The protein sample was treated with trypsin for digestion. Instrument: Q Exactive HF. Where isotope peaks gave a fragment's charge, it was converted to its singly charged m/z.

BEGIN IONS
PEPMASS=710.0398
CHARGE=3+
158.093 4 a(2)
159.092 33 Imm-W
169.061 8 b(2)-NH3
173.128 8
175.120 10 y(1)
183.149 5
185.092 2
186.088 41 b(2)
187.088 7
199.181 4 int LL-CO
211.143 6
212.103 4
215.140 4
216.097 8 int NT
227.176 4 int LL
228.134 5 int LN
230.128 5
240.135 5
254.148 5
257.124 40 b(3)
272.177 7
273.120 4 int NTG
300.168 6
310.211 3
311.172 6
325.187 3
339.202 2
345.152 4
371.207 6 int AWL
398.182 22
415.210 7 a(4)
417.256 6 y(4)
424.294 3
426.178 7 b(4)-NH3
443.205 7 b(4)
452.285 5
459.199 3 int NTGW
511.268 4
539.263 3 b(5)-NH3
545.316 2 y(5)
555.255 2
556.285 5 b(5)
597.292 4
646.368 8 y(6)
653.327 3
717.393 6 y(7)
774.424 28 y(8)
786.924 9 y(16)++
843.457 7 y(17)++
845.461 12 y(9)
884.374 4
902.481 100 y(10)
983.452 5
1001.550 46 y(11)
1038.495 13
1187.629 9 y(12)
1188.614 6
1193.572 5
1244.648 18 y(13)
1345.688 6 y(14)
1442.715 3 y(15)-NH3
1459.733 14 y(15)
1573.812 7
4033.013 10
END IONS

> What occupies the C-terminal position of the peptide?
R = arginine.

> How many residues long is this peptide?
Residues: 21.

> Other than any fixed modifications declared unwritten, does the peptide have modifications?
The answer is no.

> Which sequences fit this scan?
ANAWLLNTGWVGAGATQGGKR (secure)